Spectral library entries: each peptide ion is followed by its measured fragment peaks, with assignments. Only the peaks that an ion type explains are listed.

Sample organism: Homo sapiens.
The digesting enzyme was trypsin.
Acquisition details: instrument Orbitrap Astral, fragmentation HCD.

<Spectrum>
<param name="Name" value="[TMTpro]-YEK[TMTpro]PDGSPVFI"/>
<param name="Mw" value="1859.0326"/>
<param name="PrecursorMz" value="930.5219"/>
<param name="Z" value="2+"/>
<productMz>120.081 136.075 279.169 357.139 440.282 468.276 475.290 597.321 621.354 649.861 684.373 693.378 741.912 782.437 791.443 831.422 1029.618 1298.719 1374.754</productMz>
<I>43 12 40 19 18 39 15 46 100 38 55 62 18 9 47 16 19 10 8</I>
<ann>"immonium F" "immonium Y" "y2" "PDGS internal" "a1" "b1" "y4" "b2" "b5²⁺" "b6²⁺" "b7-H2O²⁺" "b7²⁺" "b8²⁺" "b9-H2O²⁺" "b9²⁺" "y8" "b3" "b6" "y10-H2O"</ann>
</Spectrum>
Match confidence: 0.99